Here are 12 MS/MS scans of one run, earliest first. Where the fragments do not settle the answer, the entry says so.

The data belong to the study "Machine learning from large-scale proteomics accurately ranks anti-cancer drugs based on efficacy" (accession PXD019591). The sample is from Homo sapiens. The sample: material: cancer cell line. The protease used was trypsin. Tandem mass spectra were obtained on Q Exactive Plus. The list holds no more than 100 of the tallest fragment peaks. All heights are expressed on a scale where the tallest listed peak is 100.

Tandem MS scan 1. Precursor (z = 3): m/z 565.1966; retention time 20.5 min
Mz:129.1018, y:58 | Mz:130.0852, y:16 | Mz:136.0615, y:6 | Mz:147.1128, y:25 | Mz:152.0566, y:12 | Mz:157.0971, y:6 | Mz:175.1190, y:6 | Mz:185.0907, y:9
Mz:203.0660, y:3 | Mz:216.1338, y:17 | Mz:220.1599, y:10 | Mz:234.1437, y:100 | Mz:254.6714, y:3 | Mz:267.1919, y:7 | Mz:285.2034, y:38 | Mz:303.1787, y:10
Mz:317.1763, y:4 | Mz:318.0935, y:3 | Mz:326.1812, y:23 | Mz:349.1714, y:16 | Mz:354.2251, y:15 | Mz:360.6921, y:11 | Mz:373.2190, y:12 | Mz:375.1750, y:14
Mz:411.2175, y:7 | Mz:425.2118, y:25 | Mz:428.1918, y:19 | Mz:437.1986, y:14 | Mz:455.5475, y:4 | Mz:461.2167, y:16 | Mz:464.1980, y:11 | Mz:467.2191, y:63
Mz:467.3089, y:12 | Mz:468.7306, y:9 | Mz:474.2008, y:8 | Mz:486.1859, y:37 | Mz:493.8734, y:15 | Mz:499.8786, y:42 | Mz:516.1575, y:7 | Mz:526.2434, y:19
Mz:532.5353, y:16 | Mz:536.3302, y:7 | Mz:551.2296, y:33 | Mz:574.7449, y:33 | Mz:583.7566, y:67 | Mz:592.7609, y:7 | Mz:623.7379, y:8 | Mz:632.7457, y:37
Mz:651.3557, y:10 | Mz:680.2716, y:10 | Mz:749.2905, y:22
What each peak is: 234.1437 = y2; 129.1018 = y1-H2O; 285.2034 = b2; 551.2296 = y5; 147.1128 = y1; 749.2905 = y7-H3PO4; 216.1338 = y2-H2O; 349.1714 = y3; 532.5353 = parent-H3PO4 3+; 130.0852 = y1-NH3; 354.2251 = b3-H3PO4; 467.3089 = b4-H3PO4; 464.1980 = y4; 680.2716 = y6; 516.1575 = y9-H3PO4 2+; 267.1919 = b2-H2O; 318.0935 = int(SDD)
Suggested sequence: RKS(+79.97)LS(+79.97)DS(+79.97)ESDDSK, 95%
Formula: C56H99N18O36P3 | Precursor mass error: -0.1 ppm | Order not fixed by the main ion series: R1-K2, S3-S7

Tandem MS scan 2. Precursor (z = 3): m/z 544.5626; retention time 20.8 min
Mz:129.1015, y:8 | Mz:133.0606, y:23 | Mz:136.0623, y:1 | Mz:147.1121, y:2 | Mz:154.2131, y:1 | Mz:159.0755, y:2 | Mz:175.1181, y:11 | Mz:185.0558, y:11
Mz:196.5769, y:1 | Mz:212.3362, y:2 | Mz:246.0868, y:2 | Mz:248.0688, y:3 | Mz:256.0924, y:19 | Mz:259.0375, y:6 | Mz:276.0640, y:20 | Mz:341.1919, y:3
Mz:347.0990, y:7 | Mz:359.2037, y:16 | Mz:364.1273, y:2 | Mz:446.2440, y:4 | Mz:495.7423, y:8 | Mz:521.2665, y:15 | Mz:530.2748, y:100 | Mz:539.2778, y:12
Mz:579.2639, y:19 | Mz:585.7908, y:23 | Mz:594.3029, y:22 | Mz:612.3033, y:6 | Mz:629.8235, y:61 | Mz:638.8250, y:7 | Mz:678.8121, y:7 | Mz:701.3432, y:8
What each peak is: 530.2748 = y10-H3PO4 2+; 629.8235 = y12-H3PO4 2+; 594.3029 = y11-H3PO4 2+; 276.0640 = b2; 579.2639 = y10 2+; 359.2037 = y3; 175.1181 = y1; 678.8121 = y12 2+; 347.0990 = b3; 341.1919 = y3-H2O; 248.0688 = a2
Suggested sequence: DC(+57.02)AQPSRPHGS(+79.97)PSR, 75%; alternatively DC(+57.02)AQPS(+79.97)RPHGSPSR, 15%

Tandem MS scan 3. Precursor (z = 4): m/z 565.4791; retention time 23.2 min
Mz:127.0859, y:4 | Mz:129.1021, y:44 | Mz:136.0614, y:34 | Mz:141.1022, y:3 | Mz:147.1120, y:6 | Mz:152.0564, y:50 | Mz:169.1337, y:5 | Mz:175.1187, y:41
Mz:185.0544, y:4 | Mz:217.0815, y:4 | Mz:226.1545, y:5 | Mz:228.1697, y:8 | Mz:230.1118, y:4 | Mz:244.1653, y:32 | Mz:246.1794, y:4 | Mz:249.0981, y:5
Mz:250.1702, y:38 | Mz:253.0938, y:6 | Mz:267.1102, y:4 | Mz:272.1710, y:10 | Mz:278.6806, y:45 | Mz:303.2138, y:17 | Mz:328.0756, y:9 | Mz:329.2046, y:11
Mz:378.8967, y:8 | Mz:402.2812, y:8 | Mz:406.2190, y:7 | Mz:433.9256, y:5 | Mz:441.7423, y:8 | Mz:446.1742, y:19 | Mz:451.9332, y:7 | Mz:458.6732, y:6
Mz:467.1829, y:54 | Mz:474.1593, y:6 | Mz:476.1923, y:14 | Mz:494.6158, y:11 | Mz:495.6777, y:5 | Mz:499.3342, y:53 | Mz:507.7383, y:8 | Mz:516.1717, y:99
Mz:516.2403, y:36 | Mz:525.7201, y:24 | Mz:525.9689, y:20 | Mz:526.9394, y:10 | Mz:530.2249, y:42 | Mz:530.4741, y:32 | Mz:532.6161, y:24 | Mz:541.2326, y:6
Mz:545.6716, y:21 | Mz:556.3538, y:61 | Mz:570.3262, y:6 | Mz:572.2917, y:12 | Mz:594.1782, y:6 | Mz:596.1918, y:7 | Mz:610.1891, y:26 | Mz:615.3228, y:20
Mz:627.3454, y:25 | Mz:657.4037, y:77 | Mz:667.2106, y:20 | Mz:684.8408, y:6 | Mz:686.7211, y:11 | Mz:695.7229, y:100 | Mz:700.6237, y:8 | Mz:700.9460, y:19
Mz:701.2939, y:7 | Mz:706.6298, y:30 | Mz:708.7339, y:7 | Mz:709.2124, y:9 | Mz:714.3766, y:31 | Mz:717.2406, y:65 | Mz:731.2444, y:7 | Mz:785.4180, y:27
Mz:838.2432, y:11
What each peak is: 657.4037 = y6; 717.2406 = b13-H3PO4 2+; 556.3538 = y5; 499.3342 = y4; 278.6806 = y5 2+; 175.1187 = y1; 250.1702 = y4 2+; 303.2138 = y2; 572.2917 = y11 2+; 329.2046 = y6 2+; 441.7423 = y9-NH3 2+; 402.2812 = y3; 230.1118 = int(GAT)
Suggested sequence: AS(+79.97)DDEHDEHDENGATGPVKR, 90%
Formula: C86H132N29O41P | Precursor mass error: -0.0 ppm | Order not fixed by the main ion series: A1-H9, D10-A14

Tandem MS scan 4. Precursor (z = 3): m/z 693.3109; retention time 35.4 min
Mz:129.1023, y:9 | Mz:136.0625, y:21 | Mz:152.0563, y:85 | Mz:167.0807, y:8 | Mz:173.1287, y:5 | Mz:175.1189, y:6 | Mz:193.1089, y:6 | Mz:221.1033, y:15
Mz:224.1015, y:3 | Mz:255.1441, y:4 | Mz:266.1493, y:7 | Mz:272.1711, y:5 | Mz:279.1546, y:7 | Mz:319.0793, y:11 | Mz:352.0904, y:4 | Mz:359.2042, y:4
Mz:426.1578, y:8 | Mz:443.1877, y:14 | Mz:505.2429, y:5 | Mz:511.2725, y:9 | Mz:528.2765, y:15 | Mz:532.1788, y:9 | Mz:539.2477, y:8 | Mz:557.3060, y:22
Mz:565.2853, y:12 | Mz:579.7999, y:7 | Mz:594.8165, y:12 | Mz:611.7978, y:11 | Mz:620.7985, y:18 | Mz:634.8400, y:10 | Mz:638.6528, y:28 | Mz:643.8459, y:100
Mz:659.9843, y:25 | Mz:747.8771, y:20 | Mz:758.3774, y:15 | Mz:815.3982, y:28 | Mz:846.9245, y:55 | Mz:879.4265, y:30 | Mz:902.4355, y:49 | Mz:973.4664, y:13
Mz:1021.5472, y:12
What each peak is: 902.4355 = y10; 815.3982 = y9; 557.3060 = y5; 620.7985 = y14-H3PO4 2+; 758.3774 = y8; 443.1877 = b5; 973.4664 = y11; 426.1578 = b5-NH3; 167.0807 = b2-H2O; 539.2477 = b6-NH3; 279.1546 = y5 2+; 175.1189 = y1; 272.1711 = y2; 352.0904 = int(PSS(+79.97)); 359.2042 = y3; 255.1441 = y2-NH3
Suggested sequence: PSSGNIPSS(+79.97)PTASGGGSPTSPR, 80%; alternatively PSSGNIPS(+79.97)SPTASGGGSPTSPR, 5%

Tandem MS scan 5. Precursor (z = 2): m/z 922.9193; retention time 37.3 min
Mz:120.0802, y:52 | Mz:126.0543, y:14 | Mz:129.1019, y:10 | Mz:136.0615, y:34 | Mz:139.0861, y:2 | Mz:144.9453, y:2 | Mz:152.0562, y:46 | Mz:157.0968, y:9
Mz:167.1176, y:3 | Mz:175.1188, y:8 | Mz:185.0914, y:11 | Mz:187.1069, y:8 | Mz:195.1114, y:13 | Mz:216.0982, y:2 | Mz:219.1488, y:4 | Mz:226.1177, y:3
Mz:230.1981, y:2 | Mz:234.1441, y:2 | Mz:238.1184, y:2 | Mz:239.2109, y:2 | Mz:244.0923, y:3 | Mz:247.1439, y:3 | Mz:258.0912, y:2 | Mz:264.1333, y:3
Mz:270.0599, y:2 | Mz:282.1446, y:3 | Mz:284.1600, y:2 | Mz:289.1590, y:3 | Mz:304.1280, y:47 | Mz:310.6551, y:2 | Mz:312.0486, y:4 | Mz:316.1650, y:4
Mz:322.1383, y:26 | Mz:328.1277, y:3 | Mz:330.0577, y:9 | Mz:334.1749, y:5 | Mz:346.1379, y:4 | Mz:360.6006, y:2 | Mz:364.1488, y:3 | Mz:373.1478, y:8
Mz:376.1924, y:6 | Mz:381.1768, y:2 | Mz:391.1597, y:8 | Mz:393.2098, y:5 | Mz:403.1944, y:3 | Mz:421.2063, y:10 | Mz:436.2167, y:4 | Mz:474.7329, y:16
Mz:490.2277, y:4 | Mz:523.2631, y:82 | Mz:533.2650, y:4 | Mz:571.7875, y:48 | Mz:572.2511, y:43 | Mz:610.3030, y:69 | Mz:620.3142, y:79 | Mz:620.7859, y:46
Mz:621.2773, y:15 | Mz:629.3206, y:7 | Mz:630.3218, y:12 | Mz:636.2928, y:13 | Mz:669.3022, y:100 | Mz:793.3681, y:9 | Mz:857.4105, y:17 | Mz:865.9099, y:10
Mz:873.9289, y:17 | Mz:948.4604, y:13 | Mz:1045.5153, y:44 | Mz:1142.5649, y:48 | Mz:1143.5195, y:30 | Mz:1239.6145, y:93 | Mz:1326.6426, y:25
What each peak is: 669.3022 = y12 2+; 1239.6145 = y12-H3PO4; 523.2631 = y10-H3PO4 2+; 620.3142 = y12-H3PO4 2+; 610.3030 = y5; 120.0802 = imm. F; 571.7875 = y11-H3PO4 2+; 1142.5649 = y11-H3PO4; 304.1280 = b3-H2O; 1045.5153 = y10-H3PO4; 572.2511 = y10 2+; 322.1383 = b3; 1326.6426 = y13-H3PO4; 873.9289 = parent-H3PO4 2+; 474.7329 = y9-H3PO4 2+; 195.1114 = int(PP); 948.4604 = y9-H3PO4; 185.0914 = int(SP); 421.2063 = b4; 157.0968 = int(SP-CO); 187.1069 = int(VS); 175.1188 = y1; 376.1924 = y3; 393.2098 = a4; 334.1749 = int(SFV); 219.1488 = int(FV-CO); 316.1650 = int(SFV-H2O); 490.2277 = b5-H2O; 167.1176 = int(PP-CO); 403.1944 = b4-H2O; 289.1590 = y2; 247.1439 = int(FV); 282.1446 = int(SPP); 264.1333 = int(SPP-H2O); 284.1600 = int(VSP)
Suggested sequence: SSFVSPPPPTAS(+79.97)PHSNR, 75%; alternatively SSFVSPPPPT(+79.97)ASPHSNR, 5%

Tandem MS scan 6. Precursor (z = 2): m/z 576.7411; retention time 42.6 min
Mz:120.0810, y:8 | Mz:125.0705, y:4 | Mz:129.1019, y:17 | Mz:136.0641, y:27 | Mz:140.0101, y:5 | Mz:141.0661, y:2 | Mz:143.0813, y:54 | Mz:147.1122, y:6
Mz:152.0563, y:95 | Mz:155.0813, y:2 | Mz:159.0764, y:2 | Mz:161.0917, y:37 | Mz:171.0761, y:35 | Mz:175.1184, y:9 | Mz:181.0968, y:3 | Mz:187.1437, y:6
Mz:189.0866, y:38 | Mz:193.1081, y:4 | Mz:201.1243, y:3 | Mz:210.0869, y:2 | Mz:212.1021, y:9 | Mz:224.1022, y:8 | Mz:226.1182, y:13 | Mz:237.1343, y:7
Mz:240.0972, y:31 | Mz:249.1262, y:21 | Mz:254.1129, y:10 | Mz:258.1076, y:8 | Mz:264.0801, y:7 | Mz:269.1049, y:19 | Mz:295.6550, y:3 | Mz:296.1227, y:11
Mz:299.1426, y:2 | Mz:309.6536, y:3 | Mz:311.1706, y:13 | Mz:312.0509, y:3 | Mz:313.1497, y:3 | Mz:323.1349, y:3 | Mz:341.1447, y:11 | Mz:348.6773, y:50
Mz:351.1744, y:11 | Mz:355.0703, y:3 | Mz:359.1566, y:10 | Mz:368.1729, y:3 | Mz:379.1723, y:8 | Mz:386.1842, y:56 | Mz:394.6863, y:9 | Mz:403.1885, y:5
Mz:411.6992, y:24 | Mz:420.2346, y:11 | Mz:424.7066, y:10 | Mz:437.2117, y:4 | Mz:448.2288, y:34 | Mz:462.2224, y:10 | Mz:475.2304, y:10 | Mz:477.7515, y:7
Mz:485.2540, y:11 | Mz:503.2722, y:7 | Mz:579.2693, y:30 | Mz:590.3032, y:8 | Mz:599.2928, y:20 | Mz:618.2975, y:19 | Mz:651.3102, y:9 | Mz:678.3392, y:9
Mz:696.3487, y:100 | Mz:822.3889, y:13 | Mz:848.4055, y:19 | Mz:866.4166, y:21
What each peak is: 696.3487 = y6; 386.1842 = y3; 348.6773 = y6 2+; 189.0866 = b2; 161.0917 = a2; 171.0761 = b2-H2O; 448.2288 = int(PNVH); 579.2693 = int(PNVHM); 249.1262 = y2; 866.4166 = y8-H3PO4; 599.2928 = y5; 311.1706 = int(PNV); 351.1744 = int(NVH); 485.2540 = y4; 359.1566 = b4-H3PO4; 258.1076 = b3-H3PO4; 368.1729 = y3-H2O; 313.1497 = int(TPN)
Suggested sequence: STS(+79.97)TPNVHMV, 65%; alternatively STST(+79.97)PNVHMV, 30%

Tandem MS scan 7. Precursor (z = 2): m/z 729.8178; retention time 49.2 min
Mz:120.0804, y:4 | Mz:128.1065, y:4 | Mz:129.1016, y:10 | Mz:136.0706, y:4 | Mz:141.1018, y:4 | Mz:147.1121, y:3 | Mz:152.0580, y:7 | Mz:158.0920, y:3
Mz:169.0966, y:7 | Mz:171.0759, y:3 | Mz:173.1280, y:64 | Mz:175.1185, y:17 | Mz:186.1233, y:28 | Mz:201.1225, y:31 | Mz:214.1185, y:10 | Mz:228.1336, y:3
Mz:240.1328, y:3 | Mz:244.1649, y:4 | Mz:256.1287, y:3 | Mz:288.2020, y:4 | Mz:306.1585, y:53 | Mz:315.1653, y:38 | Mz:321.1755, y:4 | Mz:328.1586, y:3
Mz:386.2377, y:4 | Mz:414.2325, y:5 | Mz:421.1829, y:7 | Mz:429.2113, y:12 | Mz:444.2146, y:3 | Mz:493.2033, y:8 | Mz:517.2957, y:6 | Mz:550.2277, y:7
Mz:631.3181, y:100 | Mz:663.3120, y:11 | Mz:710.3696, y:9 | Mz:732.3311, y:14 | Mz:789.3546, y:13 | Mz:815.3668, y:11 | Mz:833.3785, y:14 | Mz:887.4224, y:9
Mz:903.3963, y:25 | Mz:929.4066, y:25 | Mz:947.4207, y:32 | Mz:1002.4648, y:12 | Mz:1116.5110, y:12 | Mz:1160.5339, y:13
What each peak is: 173.1280 = a2; 306.1585 = y2; 315.1653 = b3; 947.4207 = y8-H3PO4; 201.1225 = b2; 186.1233 = int(NV-CO); 175.1185 = y1; 833.3785 = y7-H3PO4; 732.3311 = y6-H3PO4; 1160.5339 = y10-H3PO4; 429.2113 = int(NVNT); 663.3120 = y5; 214.1185 = int(NV); 550.2277 = y4; 421.1829 = y3; 414.2325 = b4; 386.2377 = a4; 328.1586 = int(NVN); 228.1336 = int(IN); 158.0920 = y1-NH3
Suggested sequence: SINVNTS(+79.97)LEDMR, 95%
Formula: C55H96N17O25PS | Precursor mass error: -0.8 ppm | Order not fixed by the main ion series: S1-I2, N5-S7

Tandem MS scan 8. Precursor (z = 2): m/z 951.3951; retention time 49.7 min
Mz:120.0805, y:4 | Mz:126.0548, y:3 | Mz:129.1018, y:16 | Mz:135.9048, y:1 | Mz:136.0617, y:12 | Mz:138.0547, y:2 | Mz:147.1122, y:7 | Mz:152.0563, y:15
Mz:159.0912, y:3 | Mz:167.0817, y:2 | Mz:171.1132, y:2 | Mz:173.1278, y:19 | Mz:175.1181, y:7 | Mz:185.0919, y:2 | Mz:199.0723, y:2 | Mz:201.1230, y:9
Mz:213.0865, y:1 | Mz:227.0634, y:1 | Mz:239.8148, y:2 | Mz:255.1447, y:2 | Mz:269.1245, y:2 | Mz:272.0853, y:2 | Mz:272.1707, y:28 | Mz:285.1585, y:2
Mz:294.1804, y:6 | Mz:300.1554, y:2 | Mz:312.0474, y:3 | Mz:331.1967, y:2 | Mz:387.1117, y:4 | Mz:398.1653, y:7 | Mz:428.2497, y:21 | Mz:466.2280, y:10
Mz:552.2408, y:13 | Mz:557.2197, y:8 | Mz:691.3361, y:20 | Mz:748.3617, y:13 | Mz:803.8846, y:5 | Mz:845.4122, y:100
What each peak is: 845.4122 = y9; 691.3361 = y7; 173.1278 = a2; 129.1018 = y1-H2O; 748.3617 = y8; 466.2280 = y4; 201.1230 = b2; 147.1122 = y1; 398.1653 = int(PGAGD); 294.1804 = y2; 120.0805 = imm. F; 171.1132 = int(GL); 185.0919 = int(DP-CO); 213.0865 = int(DP)
Suggested sequence: SISDSDS(+79.97)GLDPGPGAGDFK, 40%; alternatively SISDS(+79.97)DSGLDPGPGAGDFK, 30%; alternatively SIS(+79.97)DSDSGLDPGPGAGDFK, 20%

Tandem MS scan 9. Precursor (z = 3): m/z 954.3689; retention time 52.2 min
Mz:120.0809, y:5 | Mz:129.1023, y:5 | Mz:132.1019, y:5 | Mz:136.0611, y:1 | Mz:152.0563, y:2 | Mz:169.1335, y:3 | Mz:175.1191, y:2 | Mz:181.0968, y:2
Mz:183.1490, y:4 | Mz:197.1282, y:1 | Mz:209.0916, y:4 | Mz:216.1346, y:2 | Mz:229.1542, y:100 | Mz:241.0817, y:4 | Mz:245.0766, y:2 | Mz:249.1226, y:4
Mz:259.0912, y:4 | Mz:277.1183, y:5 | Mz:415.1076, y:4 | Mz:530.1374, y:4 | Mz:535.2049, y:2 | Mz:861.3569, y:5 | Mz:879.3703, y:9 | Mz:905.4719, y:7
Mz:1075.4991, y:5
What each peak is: 229.1542 = y2; 879.3703 = b7; 277.1183 = b2; 120.0809 = imm. F; 861.3569 = b7-H2O; 1075.4991 = b9; 132.1019 = y1; 249.1226 = a2; 259.0912 = int(EE); 241.0817 = int(EE-H2O); 169.1335 = int(PV-CO); 535.2049 = b4; 245.0766 = int(DE); 216.1346 = int(SK); 197.1282 = int(PV)
Suggested sequence: FEEESKEPVADEEEEDS(+79.97)DDDVEPI, 90%
Formula: C115H170N25O58P | Precursor mass error: -0.4 ppm | Order not fixed by the main ion series: F1-E2, S5-E7, P8-V9, A10-E22

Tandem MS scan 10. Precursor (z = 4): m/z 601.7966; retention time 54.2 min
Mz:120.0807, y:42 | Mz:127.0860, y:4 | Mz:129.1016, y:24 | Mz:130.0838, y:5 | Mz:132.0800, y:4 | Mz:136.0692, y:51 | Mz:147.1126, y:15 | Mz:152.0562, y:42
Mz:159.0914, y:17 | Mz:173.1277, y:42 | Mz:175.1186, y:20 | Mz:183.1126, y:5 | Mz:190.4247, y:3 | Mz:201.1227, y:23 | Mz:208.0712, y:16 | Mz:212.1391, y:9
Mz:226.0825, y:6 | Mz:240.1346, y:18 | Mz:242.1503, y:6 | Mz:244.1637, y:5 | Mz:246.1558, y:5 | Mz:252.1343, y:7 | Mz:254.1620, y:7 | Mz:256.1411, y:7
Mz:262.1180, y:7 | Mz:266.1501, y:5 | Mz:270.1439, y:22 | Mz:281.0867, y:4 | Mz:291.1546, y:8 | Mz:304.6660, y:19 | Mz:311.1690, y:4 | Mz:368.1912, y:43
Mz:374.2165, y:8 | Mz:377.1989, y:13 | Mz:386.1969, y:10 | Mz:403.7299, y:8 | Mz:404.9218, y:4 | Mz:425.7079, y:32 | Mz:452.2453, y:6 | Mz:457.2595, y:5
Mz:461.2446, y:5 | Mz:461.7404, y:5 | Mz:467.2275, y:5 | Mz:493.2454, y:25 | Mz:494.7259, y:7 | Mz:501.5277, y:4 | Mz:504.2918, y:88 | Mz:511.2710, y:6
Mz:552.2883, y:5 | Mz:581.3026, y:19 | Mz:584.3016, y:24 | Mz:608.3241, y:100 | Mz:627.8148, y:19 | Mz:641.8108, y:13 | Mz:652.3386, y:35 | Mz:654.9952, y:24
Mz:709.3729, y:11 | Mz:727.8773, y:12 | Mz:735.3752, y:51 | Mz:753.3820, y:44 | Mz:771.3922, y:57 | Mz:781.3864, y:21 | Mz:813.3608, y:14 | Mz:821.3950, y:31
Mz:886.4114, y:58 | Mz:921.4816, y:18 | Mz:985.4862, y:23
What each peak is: 608.3241 = y5; 886.4114 = y7; 771.3922 = y6; 735.3752 = b7-H2O; 753.3820 = b7; 368.1912 = b7-H2O 2+; 173.1277 = int(TV-CO); 652.3386 = b6; 493.2454 = y8 2+; 584.3016 = y10-H3PO4 2+; 201.1227 = int(TV); 985.4862 = y8; 175.1186 = y1; 304.6660 = y5 2+; 581.3026 = b5; 627.8148 = y11-H3PO4 2+; 921.4816 = b9-H2O; 377.1989 = b7 2+; 727.8773 = y13-H3PO4 2+; 386.1969 = y6 2+; 374.2165 = y3; 291.1546 = b5 2+; 256.1411 = y4 2+; 254.1620 = b2; 511.2710 = y4; 246.1558 = y2; 461.7404 = b9-NH3 2+; 461.2446 = b9-H2O 2+; 183.1126 = int(TV-H2O); 281.0867 = int(S(+79.97)L)
Suggested sequence: PRPTEATVSLSS(+79.97)LVDYPHQAR, 70%; alternatively PRPTEATVSLS(+79.97)SLVDYPHQAR, 20%; alternatively PRPTEATVS(+79.97)LSSLVDYPHQAR, 5%

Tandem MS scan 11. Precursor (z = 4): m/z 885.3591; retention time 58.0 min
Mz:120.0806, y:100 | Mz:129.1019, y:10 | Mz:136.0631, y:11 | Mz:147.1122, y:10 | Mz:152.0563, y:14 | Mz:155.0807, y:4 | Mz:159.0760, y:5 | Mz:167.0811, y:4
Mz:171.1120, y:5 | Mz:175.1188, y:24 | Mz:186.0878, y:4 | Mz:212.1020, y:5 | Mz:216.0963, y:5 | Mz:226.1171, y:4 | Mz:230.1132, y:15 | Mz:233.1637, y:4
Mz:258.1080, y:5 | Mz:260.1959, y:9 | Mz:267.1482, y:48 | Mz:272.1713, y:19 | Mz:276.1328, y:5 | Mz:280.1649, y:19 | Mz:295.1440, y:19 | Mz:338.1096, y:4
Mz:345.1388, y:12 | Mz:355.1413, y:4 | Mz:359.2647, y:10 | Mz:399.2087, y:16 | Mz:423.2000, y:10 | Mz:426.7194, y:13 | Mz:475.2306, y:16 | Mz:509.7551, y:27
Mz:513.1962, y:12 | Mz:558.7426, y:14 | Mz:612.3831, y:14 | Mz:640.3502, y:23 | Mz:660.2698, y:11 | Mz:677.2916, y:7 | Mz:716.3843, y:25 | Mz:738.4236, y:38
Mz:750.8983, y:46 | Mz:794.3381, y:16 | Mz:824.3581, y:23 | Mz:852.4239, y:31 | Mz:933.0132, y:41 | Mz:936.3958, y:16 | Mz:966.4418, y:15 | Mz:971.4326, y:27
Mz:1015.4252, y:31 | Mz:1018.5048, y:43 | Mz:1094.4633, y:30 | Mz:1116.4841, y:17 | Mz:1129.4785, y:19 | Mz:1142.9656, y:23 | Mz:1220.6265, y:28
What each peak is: 120.0806 = imm. F; 267.1482 = a2; 1018.5048 = y9-H3PO4; 852.4239 = y7; 971.4326 = b8; 509.7551 = y9-H3PO4 2+; 175.1188 = y1; 824.3581 = b7; 640.3502 = y5; 295.1440 = b2; 1116.4841 = y9; 399.2087 = y3; 230.1132 = int(ASA); 558.7426 = y9 2+; 426.7194 = y7 2+; 345.1388 = int(SQE); 423.2000 = b3; 216.0963 = int(SQ); 159.0760 = int(AS); 212.1020 = int(ASA-H2O); 258.1080 = int(QE); 276.1328 = int(FQ); 186.0878 = int(QG)
Suggested sequence: FFQGSQEFLAS(+79.97)ASASAERSC(+57.02)T(+79.97)PS(+79.97)PDQISHR, 10%; alternatively FFQGSQEFLAS(+79.97)ASAS(+79.97)AERSC(+57.02)TPS(+79.97)PDQISHR, 10%; alternatively FFQGSQEFLAS(+79.97)ASASAERS(+79.97)C(+57.02)TPS(+79.97)PDQISHR, 10%; alternatively FFQGSQEFLASAS(+79.97)ASAERSC(+57.02)T(+79.97)PS(+79.97)PDQISHR, 10%

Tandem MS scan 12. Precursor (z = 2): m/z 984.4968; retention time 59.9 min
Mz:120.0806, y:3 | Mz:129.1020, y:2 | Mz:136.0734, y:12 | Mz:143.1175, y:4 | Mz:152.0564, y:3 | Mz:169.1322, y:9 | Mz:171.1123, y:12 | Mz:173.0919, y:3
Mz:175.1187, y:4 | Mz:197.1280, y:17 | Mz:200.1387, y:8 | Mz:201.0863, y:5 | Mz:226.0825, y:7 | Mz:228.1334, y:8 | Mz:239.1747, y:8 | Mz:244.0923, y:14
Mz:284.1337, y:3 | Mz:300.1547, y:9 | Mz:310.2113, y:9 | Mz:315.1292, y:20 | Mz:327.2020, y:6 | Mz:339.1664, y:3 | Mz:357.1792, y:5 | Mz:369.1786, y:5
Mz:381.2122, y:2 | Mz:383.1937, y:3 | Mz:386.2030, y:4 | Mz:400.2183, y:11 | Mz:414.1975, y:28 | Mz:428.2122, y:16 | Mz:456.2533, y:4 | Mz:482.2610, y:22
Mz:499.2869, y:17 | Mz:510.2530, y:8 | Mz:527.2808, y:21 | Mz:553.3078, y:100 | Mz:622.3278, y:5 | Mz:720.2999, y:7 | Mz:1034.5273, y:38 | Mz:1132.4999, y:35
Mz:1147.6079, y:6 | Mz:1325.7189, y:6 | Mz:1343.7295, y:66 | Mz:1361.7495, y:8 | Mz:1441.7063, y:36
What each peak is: 553.3078 = y5; 1343.7295 = y13-H3PO4; 1034.5273 = y10-H3PO4; 1441.7063 = y13; 1132.4999 = y10; 414.1975 = b4; 527.2808 = b5; 315.1292 = int(AEN); 197.1280 = int(PV); 499.2869 = a5; 428.2122 = int(AENI); 244.0923 = int(EN); 171.1123 = b2; 310.2113 = int(IPV); 300.1547 = b3; 169.1322 = int(PV-CO); 228.1334 = int(NI); 510.2530 = b5-NH3; 200.1387 = int(NI-CO); 720.2999 = y6; 226.0825 = int(EN-H2O); 1147.6079 = y11-H3PO4; 201.0863 = int(AE); 622.3278 = y6-H3PO4; 143.1175 = a2; 386.2030 = a4; 175.1187 = y1; 456.2533 = y4; 173.0919 = int(AE-CO)
Suggested sequence: VAENIPVIPLSDS(+79.97)PPPSR, 99%
Formula: C84H139N22O30P | Precursor mass error: +1.3 ppm | Order not fixed by the main ion series: V1-A2, P6-I8, P9-D12, P15-S17